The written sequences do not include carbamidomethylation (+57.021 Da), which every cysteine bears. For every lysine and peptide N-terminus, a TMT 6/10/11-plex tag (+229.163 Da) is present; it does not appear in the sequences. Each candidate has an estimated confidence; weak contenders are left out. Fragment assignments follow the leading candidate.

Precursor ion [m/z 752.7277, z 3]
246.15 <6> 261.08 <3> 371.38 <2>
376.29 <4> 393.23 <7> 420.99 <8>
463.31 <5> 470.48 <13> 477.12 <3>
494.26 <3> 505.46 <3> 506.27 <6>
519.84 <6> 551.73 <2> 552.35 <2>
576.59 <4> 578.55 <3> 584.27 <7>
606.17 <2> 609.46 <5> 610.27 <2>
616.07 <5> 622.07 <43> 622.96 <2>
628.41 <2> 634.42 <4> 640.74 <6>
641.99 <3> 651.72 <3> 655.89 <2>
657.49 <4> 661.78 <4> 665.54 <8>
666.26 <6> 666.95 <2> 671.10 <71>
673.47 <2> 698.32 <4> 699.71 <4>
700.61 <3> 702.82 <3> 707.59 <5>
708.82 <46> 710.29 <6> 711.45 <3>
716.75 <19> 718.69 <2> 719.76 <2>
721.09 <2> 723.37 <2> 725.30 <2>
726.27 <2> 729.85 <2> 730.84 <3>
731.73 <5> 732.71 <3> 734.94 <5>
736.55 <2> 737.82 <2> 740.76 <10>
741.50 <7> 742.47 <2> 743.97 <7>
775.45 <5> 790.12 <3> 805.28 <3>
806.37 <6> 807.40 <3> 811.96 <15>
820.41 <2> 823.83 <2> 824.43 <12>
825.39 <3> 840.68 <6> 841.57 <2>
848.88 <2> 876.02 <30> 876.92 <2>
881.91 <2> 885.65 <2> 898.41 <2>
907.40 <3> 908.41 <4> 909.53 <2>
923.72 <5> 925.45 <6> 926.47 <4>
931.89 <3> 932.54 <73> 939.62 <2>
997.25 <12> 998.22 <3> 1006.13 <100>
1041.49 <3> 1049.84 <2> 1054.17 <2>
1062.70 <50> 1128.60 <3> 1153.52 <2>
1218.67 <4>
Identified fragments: nothing assigned
Sequences that fit: unknown

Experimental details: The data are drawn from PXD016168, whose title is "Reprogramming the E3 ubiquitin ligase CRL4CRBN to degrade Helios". The analysed material came from Homo sapiens. Sample details: run type: fraction series; strain: Jurkat; material: cells; health: T-cell acute lymphoblastic leukemia cell line; time: 4 hours; tmt channels: vehicle (DMSO) x3, ALV1 1 µM, ALV2 1 µM; fraction: 3. The peptides come from proteins digested with trypsin. The mass spectrometer used was Orbitrap Fusion Lumos, with CID as the fragmentation method. The fragment scans are low resolution (about ±0.5 m/z).